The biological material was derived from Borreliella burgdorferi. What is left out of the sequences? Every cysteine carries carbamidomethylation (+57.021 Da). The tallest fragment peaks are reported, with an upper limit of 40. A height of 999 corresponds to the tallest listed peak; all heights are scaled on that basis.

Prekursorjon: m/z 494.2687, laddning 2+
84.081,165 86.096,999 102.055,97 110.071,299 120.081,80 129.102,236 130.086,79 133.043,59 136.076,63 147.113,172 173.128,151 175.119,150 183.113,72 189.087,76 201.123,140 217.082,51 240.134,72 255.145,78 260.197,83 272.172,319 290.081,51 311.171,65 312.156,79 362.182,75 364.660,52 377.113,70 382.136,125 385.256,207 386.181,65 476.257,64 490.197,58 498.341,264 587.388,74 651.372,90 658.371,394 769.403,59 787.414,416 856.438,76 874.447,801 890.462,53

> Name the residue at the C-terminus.
R (arginine).

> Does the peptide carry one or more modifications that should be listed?
The answer is no.

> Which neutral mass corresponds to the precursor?
986.523 Da, from (m/z − 1.00728) × 2.

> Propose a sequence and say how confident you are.
ISECIIPR - 99%

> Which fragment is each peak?
86.096 immonium L/I | 874.447 y7 | 787.414 y6 | 658.371 y5 | 272.172 y2 | 498.341 y4 | 385.256 y3 | 173.128 a2 | 175.119 y1 | 201.123 b2 | 102.055 immonium E | 312.156 b3-H2O | 255.145 y2-NH3 | 189.087 internal SE-CO | 856.438 y7-H2O | 183.113 b2-H2O | 377.113 internal SEC | 133.043 immonium C(cam) | 769.403 y6-H2O | 490.197 b4 | 217.082 internal SE | 290.081 internal EC

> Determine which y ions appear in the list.
y1, y2, y3, y4, y5, y6 and y7.

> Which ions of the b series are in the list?
b2 and b4.

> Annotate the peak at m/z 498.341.
That peak, m/z 498.341, is y4: the last 4 residues (IIPR), charge 1+.

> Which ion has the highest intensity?
At m/z 86.096: immonium L/I, corresponding to the immonium ion of leucine or isoleucine.